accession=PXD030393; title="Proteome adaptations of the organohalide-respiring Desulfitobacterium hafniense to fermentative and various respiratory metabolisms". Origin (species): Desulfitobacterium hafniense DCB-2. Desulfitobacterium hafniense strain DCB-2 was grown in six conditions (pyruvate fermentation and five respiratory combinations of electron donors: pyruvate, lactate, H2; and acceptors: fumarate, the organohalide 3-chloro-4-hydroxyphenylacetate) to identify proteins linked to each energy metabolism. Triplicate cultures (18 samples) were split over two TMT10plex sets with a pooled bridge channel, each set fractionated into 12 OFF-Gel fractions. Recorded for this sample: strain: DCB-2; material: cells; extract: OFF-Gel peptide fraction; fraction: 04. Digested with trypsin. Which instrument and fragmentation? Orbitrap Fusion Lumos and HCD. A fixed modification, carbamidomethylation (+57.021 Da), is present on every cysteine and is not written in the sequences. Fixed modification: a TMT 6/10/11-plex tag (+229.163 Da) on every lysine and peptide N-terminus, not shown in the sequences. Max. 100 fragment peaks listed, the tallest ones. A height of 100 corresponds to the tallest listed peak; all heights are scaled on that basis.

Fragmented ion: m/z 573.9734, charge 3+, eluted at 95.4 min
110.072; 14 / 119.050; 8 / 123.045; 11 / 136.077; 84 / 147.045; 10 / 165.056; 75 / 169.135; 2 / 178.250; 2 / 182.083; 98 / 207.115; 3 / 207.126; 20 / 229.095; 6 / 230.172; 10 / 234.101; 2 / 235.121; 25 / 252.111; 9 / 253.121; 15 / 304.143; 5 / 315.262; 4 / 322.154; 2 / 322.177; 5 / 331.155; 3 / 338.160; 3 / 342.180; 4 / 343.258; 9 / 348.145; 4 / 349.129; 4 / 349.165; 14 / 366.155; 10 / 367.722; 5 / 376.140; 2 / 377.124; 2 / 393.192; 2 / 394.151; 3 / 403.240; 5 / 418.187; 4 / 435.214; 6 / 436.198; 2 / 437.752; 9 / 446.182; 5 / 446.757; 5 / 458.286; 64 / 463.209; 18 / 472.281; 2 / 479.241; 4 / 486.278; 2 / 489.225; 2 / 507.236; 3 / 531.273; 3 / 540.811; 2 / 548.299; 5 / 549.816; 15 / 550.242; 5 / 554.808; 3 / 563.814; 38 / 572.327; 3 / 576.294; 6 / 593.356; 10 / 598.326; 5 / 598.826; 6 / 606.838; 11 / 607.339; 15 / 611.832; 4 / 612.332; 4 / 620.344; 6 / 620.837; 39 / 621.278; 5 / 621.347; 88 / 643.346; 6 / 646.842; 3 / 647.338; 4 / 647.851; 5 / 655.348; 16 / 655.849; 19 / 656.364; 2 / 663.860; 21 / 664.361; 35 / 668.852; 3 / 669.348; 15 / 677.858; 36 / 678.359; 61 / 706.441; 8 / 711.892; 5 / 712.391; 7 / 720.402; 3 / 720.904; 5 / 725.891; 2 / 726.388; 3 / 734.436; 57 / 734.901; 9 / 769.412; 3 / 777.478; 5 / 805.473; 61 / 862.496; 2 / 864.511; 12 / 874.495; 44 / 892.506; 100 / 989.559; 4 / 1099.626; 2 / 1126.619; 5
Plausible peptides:
1. LDYLASPHNNLAY: confident, 99%
PTMs: only the fixed ones | Chemical formula: C76[13C]4H119N18[15N]O23 | Matched intensity: 67% | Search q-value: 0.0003 | From protein: NADH-quinone oxidoreductase subunit D (nuoD, Q24UB8) | Stretches of unproven order: none
Labelled peaks: b6+ 892.506, y1+ 182.083, b3+ 621.347, imm(Y) 136.077, b2+ 458.286, b5+ 805.473, b4+ 734.436, b6-H2O+ 874.495, b9++ 620.837, b8++ 563.814, b10++ 677.858, internal PH 235.121, internal PH-CO 207.126, internal PHNN 463.209, y2+ 253.121, b10-NH3++ 669.348, imm(H) 110.072, internal PHN 349.165, a6+ 864.511, a3+ 593.356, whole tag 230.172, internal HNN 366.155, internal HN 252.111, b1+ 343.258, a4+ 706.441, internal NN 229.095, internal PHNNL 576.294, a5+ 777.478, b8+ 1126.619, internal SPH-H2O 304.143, b9-H2O++ iso1 612.332, b7+ 989.559, a1+ 315.262, b9-H2O++ 611.832, internal NNL 342.180, internal HNNL 479.241, b10-H2O++ 668.852, b11-NH3++ iso1 726.388, b8-H2O++ 554.808, internal ASPH 393.192, internal SPHN 436.198, b11-NH3++ 725.891, internal SPH 322.154